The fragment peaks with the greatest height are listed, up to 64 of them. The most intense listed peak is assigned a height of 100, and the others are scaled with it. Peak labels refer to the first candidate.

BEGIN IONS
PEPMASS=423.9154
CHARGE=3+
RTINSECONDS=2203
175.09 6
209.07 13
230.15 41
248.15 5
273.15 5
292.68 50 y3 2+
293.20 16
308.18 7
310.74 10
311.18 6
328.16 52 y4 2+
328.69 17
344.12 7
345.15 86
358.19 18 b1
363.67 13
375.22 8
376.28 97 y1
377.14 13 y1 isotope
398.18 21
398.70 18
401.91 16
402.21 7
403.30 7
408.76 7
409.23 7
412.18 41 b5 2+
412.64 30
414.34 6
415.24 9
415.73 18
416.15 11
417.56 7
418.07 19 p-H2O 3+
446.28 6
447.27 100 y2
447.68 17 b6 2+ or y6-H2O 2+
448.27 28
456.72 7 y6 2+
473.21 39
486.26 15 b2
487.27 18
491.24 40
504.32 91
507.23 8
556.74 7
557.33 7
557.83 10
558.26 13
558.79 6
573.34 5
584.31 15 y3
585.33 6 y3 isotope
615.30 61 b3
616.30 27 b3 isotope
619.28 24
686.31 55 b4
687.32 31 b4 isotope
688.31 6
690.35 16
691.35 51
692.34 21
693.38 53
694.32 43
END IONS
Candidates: {"(+229.16)-QQEAHAK(+229.16)": 0.99}
Elemental formula: C49[13C]8H94N14[15N]2O16 | Theoretical neutral mass: 1268.7243 Da | Share of listed intensity explained: 41% | Backbone bonds with an ion: 6 of 6 | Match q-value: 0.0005 | Observed mass: 1268.724 Da

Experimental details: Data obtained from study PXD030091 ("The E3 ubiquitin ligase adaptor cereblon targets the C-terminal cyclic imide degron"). Species in the dataset: Homo sapiens and Bos taurus. The study maps C-terminal cyclic imide post-translational modifications in proteins and tests whether the E3 ligase adaptor cereblon recognises them as degrons. Proteomes of tissues (red blood cells, bovine lens) and human cell lines were profiled by TMT-labelled quantitative proteomics to see how cereblon regulates these modifications globally. Recorded for this sample: strain: HEK293T; material: cells. For digestion, trypsin was used. The spectra come from Orbitrap Fusion Lumos, and fragmentation was by CID. Low-resolution MS/MS; allow 0.5 m/z on fragment masses.